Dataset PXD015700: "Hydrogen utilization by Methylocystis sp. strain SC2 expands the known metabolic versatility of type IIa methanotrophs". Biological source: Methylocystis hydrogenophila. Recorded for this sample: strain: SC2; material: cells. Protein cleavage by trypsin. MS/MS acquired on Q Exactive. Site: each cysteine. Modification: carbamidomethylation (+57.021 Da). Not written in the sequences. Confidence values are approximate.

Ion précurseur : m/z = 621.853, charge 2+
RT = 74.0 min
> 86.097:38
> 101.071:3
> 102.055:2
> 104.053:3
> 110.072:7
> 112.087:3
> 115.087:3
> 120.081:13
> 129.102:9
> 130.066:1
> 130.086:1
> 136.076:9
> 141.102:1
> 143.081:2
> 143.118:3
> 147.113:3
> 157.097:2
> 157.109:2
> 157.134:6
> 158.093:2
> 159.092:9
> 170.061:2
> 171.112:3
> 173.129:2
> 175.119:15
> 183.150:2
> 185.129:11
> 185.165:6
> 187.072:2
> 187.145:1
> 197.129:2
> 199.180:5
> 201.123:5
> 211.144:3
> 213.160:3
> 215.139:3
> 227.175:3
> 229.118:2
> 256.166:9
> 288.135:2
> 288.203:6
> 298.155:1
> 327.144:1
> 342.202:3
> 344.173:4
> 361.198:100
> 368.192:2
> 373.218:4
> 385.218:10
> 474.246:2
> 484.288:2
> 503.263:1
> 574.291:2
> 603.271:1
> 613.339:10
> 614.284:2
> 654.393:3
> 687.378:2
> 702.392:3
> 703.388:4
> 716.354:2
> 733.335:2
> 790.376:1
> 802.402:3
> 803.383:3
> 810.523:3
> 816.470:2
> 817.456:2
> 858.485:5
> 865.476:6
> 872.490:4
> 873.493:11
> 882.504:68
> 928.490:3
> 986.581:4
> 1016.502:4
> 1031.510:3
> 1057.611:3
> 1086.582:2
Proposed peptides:
1) RLDVVALDWR [very strong, 99%]
Mods: none
Elemental formula: C56H91N17O15
Cleavages seen: 5 of 9
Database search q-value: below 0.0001
Neutral mass: 1241.691 Da
Ion assignments:
- immonium L/I, 86.097
- immonium R-NH3, 112.087
- internal-VA-CO, 143.118
- y1-H2O, 157.109
- internal-AL-CO, 157.134
- y1-NH3, 158.093
- immonium W, 159.092
- internal-VA, 171.112
- y1, 175.119
- internal-AL, 185.129
- internal-LD-CO, 201.123
- internal-LD, 229.118
- y2-NH3, 344.173
- y2, 361.198
- b3-NH3, 368.192
- b3, 385.218
- b4, 484.288
- precursor-NH3 2+, 613.339
- b6, 654.393
- y7, 858.485
- b8-NH3, 865.476
- b8, 882.504